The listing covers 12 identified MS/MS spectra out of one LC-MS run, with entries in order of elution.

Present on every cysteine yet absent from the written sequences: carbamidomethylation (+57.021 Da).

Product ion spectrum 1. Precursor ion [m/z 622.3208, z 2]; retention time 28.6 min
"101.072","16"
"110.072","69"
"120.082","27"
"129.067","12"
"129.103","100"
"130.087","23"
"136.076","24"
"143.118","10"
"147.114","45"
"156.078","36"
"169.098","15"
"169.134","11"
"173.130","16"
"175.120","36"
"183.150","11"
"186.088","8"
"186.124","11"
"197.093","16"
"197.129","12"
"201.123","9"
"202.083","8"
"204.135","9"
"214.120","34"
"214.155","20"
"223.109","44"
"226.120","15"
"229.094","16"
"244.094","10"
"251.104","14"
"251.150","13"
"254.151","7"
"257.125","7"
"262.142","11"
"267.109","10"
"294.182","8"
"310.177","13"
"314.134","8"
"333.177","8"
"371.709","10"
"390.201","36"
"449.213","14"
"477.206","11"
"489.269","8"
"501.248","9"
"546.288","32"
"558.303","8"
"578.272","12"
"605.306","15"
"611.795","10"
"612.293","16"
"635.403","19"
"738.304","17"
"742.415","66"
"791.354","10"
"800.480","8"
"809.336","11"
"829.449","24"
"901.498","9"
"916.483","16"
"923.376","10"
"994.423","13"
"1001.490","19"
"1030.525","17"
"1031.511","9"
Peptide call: VNNSSPVGVGADK
Confidence in the match: high, 99%
Calculated mass: 1242.6204 Da | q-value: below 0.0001
Peak labels: {"129.10": "y1-H2O", "742.42": "y8", "147.11": "y1", "390.20": "y4", "214.12": "b2", "546.29": "y6", "829.45": "y9", "130.09": "y1-NH3", "1030.53": "y11", "916.48": "y10", "197.09": "b2-NH3", "262.14": "y2", "186.12": "a2", "371.71": "y8(2+)", "244.09": "internal-GAD", "489.27": "y5", "333.18": "y3", "254.15": "internal-PVG"}

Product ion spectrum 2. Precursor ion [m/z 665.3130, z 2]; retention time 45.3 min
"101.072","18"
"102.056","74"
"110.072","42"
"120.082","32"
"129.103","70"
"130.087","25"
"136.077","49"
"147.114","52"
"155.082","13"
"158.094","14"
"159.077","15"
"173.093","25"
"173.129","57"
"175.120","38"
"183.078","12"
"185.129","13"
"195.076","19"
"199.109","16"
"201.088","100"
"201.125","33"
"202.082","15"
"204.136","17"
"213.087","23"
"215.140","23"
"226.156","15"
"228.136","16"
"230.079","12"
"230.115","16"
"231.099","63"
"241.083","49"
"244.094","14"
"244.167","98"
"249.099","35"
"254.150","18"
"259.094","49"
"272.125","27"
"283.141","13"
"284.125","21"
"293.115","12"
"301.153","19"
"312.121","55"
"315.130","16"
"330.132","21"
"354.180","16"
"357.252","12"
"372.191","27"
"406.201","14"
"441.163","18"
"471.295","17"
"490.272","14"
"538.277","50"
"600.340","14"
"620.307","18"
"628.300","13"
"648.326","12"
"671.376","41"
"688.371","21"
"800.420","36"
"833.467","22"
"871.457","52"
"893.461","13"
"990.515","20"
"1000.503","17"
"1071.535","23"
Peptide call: EEAEAEAENLPK
Confidence in the match: high, 99%
Calculated mass: 1328.6096 Da | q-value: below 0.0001
Peak labels: {"244.17": "y2", "102.06": "a1", "129.10": "y1-H2O", "231.10": "a2", "312.12": "b3-H2O", "871.46": "y8", "147.11": "y1", "259.09": "b2", "241.08": "b2-H2O", "671.38": "y6", "800.42": "y7", "272.13": "internal-AEA", "130.09": "y1-NH3", "1071.54": "y10", "330.13": "b3", "441.16": "b4-H2O", "1000.50": "y9", "471.30": "y4", "315.13": "internal-AEN", "226.16": "y2-H2O", "600.34": "y5", "357.25": "y3"}

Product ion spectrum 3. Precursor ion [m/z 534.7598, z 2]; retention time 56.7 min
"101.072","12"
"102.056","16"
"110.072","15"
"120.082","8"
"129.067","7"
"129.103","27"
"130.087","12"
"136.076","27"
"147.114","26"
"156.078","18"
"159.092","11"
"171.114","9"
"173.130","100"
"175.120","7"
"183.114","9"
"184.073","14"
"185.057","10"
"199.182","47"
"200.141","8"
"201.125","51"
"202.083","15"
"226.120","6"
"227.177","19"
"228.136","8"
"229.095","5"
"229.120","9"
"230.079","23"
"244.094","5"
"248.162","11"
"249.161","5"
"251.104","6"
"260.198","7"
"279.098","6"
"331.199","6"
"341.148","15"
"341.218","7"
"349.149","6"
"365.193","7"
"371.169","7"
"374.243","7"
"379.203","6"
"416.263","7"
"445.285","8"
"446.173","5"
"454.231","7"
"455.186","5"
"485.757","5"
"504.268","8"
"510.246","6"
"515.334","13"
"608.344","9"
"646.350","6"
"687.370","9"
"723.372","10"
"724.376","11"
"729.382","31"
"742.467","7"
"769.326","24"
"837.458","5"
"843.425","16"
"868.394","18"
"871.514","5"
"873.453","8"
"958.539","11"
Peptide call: SLVGSDMMTK
Confidence in the match: high, 99%
Calculated mass: 1067.4991 Da | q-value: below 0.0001
Peak labels: {"173.13": "a2", "201.13": "b2", "129.10": "y1-H2O", "147.11": "y1", "769.33": "y7", "868.39": "y8", "130.09": "y1-NH3", "248.16": "y2", "183.11": "b2-H2O", "510.25": "y4", "379.20": "y3"}
Likely also present: ILNPQDIEK (2+, m/z 535.30): b2 227.18, b3 341.22, y4 504.27, y6 729.38, y7 843.43

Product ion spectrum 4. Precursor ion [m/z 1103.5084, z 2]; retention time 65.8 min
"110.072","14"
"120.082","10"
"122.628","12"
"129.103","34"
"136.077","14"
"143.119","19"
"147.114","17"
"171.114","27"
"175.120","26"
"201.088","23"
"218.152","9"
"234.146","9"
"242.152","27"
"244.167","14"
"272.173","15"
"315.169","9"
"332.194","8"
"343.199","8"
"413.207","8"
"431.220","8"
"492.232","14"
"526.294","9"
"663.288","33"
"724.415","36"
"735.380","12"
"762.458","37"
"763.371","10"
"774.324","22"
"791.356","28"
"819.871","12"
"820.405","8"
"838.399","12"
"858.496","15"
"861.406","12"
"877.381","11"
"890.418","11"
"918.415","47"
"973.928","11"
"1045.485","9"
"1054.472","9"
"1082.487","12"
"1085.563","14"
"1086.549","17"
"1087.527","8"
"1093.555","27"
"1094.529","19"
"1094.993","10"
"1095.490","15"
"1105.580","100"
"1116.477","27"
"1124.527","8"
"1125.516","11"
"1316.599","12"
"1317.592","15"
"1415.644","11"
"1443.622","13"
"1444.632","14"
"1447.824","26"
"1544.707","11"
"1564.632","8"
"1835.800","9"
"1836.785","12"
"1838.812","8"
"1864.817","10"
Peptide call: GLAEPTGHGFDAYVQGNCNAK
Confidence in the match: high, 99%
Calculated mass: 2204.9909 Da | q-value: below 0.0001
Peak labels: {"918.42": "y17(2+)", "129.10": "y1-H2O", "663.29": "y6", "791.36": "y7", "242.15": "b3", "171.11": "b2", "774.32": "y7-NH3", "143.12": "a2", "147.11": "y1", "1095.49": "p-NH3(2+) iso1", "1317.59": "b13 iso1", "492.23": "y4", "136.08": "imm(Y)", "1444.63": "y13 iso1", "110.07": "imm(H)", "1443.62": "y13", "1082.49": "b11", "1316.60": "b13", "735.38": "a8", "1415.64": "b14", "973.93": "y18-H2O(2+)", "890.42": "y8", "120.08": "imm(F)", "763.37": "b8", "1094.99": "p-NH3(2+)", "315.17": "y3-NH3", "218.15": "y2", "1835.80": "y17", "332.19": "y3", "1124.53": "y10", "820.41": "b9"}

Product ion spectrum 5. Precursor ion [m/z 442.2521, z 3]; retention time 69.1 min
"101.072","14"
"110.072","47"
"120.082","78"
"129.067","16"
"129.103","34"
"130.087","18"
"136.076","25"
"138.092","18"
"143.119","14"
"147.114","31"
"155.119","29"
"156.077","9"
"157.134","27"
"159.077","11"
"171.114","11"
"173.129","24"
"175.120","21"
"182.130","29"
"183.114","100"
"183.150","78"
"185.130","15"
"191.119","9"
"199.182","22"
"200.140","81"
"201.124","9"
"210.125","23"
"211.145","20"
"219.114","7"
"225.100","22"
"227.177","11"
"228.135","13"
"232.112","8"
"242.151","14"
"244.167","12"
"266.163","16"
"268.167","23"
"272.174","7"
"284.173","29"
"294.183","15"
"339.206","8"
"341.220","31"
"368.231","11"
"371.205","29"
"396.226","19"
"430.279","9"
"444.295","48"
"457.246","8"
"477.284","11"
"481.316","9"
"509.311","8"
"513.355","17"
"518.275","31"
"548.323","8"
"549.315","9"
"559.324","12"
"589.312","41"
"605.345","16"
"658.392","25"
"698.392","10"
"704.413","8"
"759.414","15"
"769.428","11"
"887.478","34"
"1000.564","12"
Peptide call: QIVSSIYHLHK
Confidence in the match: fairly high, 90%
Calculated mass: 1323.7299 Da | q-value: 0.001
Peak labels: {"110.07": "imm(H)", "129.10": "y1-H2O", "341.22": "b3", "147.11": "y1", "284.17": "y2", "136.08": "imm(Y)", "130.09": "y1-NH3", "266.16": "y2-H2O", "101.07": "a1", "242.15": "b2"}

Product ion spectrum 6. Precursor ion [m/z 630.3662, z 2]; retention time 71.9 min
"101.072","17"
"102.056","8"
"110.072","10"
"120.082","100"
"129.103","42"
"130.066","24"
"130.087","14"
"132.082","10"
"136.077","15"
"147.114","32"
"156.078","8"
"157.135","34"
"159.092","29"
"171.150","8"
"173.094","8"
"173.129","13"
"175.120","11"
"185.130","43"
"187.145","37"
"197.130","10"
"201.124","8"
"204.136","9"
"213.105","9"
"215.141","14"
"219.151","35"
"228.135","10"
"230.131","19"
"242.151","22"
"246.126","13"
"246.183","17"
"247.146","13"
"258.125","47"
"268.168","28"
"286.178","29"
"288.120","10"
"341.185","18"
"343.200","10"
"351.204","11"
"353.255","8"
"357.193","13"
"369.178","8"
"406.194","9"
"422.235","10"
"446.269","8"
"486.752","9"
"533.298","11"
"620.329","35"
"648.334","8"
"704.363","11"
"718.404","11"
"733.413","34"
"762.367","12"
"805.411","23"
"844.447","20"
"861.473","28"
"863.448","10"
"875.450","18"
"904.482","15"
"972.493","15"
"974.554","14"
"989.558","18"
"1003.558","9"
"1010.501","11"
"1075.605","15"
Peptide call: LATLQLSSAEVK
Confidence in the match: high, 99%
Calculated mass: 1258.7133 Da | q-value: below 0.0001
Peak labels: {"185.13": "b2", "129.10": "y1-H2O", "620.33": "y6", "157.14": "a2", "733.41": "y7", "147.11": "y1", "286.18": "b3", "268.17": "b3-H2O", "861.47": "y8", "844.45": "y8-NH3", "246.18": "y2", "101.07": "imm(Q)", "1075.61": "y10", "130.09": "y1-NH3", "974.55": "y9", "533.30": "y5", "343.20": "internal-TLQ", "422.24": "y8-H2O(2+)", "288.12": "internal-SAE", "102.06": "imm(E)"}
Likely also present: WAVVTGASDGIGK (2+, m/z 630.83): y2 204.14, b2 258.13, b3 357.19, y8 704.36, y9 805.41, y10 904.48

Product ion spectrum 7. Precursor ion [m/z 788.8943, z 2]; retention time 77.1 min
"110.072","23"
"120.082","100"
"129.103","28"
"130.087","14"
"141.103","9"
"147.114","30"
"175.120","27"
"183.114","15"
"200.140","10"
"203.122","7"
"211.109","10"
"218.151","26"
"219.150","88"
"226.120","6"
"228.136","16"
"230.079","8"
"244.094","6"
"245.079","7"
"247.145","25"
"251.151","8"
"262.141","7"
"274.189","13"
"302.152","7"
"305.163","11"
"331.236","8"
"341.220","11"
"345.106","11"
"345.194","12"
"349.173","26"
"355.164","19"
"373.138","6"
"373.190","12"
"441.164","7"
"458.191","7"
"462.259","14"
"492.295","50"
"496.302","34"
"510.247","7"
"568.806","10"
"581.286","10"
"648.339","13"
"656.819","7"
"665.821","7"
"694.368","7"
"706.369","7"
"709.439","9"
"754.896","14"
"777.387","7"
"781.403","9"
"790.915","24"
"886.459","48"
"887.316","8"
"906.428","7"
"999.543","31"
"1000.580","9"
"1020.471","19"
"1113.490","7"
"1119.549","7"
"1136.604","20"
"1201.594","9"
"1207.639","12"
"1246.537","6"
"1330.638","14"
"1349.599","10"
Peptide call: FVEDFDDHQLIAK
Confidence in the match: fairly high, 90%
Calculated mass: 1575.7569 Da | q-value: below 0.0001
Peak labels: {"120.08": "imm(F)", "219.15": "a2", "492.30": "internal-HQLI", "147.11": "y1", "129.10": "y1-H2O", "218.15": "y2", "247.15": "b2", "110.07": "imm(H)", "130.09": "y1-NH3", "1330.64": "y11", "200.14": "y2-H2O", "1201.59": "y10", "709.44": "y6", "331.24": "y3", "665.82": "y11(2+)", "656.82": "y11-H2O(2+)", "1246.54": "b10"}
Likely also present: LNDDVNEEWISDK (2+, m/z 788.86): b2 228.14, y2 262.14, y3 349.17, b4 458.19, y4 462.26, y5 648.34, y6 777.39, y7 906.43, y8 1020.47, y11 1349.60

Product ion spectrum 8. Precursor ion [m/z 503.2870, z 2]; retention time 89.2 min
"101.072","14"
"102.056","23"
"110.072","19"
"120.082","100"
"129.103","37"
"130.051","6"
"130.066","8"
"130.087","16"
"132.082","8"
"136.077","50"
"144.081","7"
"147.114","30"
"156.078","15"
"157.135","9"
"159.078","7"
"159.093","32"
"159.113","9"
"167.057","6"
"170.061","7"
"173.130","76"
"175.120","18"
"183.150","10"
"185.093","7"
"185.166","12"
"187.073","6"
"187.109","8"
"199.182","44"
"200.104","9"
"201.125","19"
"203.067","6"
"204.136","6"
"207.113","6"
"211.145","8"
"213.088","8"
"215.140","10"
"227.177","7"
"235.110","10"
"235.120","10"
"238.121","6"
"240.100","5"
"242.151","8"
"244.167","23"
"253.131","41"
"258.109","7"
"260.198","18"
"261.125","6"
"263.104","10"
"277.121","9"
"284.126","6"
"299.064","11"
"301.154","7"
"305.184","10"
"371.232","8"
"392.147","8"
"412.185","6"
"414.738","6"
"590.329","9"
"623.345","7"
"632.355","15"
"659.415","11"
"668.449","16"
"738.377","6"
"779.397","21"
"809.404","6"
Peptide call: LIDFEQLK
Confidence in the match: fairly high, 90%
Calculated mass: 1004.5542 Da | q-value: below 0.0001
Peak labels: {"120.08": "imm(F)", "199.18": "a2", "129.10": "y1-H2O", "147.11": "y1", "102.06": "imm(E)", "779.40": "y6", "260.20": "y2", "130.09": "y1-NH3", "101.07": "imm(Q)", "371.23": "y3-NH3", "392.15": "internal-DFE", "227.18": "b2"}

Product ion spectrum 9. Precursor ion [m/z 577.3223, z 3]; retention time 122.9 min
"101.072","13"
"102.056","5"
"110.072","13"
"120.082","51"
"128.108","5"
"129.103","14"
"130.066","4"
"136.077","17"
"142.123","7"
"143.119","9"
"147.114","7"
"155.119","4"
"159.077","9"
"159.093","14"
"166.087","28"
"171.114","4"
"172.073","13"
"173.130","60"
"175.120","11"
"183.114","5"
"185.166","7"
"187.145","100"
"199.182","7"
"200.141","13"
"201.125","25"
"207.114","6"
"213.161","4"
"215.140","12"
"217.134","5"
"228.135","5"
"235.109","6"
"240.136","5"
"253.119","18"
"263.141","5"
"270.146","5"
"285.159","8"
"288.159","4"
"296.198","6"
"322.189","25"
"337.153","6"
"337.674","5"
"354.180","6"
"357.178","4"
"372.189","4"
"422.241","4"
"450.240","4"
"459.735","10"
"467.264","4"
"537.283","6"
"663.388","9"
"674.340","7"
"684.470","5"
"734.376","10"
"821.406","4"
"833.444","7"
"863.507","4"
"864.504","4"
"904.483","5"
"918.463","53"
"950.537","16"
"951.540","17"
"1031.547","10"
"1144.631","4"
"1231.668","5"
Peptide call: TIGNLSLLPFHTNFR
Confidence in the match: high, 99%
Calculated mass: 1728.9311 Da | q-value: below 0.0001
Peak labels: {"187.15": "a2", "173.13": "internal-LS-CO", "918.46": "y7", "120.08": "imm(F)", "201.13": "internal-LS", "322.19": "y2", "110.07": "imm(H)", "200.14": "internal-NL-CO", "172.07": "internal-GN", "215.14": "b2", "175.12": "y1", "459.74": "y7(2+)", "1031.55": "y8", "143.12": "internal-IG-CO", "285.16": "internal-IGN", "674.34": "y5", "537.28": "y4", "1231.67": "y10", "228.14": "internal-NL", "183.11": "internal-LS-H2O", "337.67": "y5(2+)", "1144.63": "y9", "372.19": "internal-GNLS", "171.11": "internal-IG", "821.41": "y6"}

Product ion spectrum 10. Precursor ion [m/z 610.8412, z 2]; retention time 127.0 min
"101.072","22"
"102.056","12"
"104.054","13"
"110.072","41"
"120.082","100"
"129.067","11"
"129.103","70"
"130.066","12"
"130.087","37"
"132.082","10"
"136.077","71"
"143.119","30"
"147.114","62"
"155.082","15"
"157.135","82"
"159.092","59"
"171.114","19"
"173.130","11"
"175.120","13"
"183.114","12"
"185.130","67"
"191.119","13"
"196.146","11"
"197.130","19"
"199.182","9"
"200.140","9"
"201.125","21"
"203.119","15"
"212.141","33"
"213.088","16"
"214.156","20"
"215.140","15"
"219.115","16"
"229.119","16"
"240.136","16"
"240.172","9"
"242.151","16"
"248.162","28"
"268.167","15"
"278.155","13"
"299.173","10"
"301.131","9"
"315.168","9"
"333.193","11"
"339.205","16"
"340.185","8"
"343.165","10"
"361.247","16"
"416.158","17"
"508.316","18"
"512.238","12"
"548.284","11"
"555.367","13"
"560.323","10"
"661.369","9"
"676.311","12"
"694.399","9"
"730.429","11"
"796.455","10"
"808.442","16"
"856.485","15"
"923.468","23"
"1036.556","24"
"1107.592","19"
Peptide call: IALDNWFITK
Confidence in the match: high, 99%
Calculated mass: 1219.6601 Da | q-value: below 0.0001
Peak labels: {"120.08": "imm(F)", "157.14": "a2", "129.10": "y1-H2O", "185.13": "b2", "147.11": "y1", "159.09": "imm(W)", "130.09": "y1-NH3", "248.16": "y2", "1036.56": "y8", "923.47": "y7", "201.13": "internal-LD-CO", "1107.59": "y9", "197.13": "internal-IT-H2O", "508.32": "y4", "416.16": "internal-DNW", "808.44": "y6", "361.25": "y3", "229.12": "internal-LD", "215.14": "internal-IT", "343.17": "internal-LDN", "301.13": "internal-NW", "694.40": "y5"}

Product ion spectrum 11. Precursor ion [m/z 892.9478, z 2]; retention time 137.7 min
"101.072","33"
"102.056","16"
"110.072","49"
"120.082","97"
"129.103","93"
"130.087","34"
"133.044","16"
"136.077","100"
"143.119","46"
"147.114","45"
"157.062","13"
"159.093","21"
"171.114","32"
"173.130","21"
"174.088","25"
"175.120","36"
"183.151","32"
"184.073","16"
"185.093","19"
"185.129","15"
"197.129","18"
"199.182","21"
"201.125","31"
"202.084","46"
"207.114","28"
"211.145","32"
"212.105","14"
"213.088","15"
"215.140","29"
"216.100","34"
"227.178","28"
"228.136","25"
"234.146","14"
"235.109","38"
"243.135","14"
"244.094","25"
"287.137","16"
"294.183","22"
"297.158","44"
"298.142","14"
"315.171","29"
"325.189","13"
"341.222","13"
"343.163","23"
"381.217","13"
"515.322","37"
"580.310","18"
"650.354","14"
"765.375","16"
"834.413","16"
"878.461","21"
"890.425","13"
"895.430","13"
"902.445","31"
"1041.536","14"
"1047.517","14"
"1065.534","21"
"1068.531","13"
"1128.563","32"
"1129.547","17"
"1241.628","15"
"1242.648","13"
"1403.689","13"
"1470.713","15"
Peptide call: NSINDLSYLDNELFK
Confidence in the match: high, 99%
Calculated mass: 1783.8628 Da | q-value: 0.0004
Peak labels: {"136.08": "imm(Y)", "120.08": "imm(F)", "129.10": "y1-H2O", "202.08": "b2", "147.11": "y1", "297.16": "b3-H2O", "130.09": "y1-NH3", "1128.56": "y9", "315.17": "b3", "174.09": "a2", "343.16": "internal-IND", "294.18": "y2", "878.46": "y7", "184.07": "b2-H2O", "765.38": "y6", "102.06": "imm(E)", "1470.71": "y12", "1241.63": "y10", "1041.54": "y8", "298.14": "b3-NH3", "650.35": "y5"}

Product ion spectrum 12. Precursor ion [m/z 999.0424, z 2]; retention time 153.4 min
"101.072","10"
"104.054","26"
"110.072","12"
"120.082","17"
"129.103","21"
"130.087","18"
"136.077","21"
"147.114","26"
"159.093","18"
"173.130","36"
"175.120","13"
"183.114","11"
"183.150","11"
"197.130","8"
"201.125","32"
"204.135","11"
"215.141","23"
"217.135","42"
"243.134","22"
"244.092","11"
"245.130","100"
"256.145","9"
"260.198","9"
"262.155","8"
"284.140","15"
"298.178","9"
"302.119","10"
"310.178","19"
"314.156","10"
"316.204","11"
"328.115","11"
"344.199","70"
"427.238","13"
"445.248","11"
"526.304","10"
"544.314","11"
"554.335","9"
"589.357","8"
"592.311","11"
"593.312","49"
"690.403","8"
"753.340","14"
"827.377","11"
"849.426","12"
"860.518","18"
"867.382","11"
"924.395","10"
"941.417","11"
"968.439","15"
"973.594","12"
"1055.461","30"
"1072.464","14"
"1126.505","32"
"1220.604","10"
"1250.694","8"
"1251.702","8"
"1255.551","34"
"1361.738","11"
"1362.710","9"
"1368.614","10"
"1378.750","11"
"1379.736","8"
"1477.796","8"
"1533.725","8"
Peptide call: VTMSTVQNYLGLTSEILK
Confidence in the match: high, 99%
Calculated mass: 1996.0551 Da | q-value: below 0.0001
Peak labels: {"173.13": "a2", "201.13": "b2", "147.11": "y1", "104.05": "imm(M)", "129.10": "y1-H2O", "136.08": "imm(Y)", "860.52": "y8", "130.09": "y1-NH3", "973.59": "y9", "1378.75": "y12", "1361.74": "y12-NH3", "183.11": "b2-H2O", "101.07": "imm(Q)", "314.16": "b3-H2O", "260.20": "y2", "1251.70": "y11 iso1", "1250.69": "y11", "690.40": "y6", "589.36": "y5"}

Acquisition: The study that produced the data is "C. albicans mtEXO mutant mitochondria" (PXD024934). Organism(s): Candida albicans. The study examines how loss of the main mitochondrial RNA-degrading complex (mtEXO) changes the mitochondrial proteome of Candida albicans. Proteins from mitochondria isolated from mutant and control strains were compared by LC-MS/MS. Conditions of this sample: material: isolated mitochondria; extract: FASP trypsin digest. Enzymatic digestion was performed using trypsin. For these measurements the instrument was LTQ Orbitrap Elite and fragmentation was done by HCD.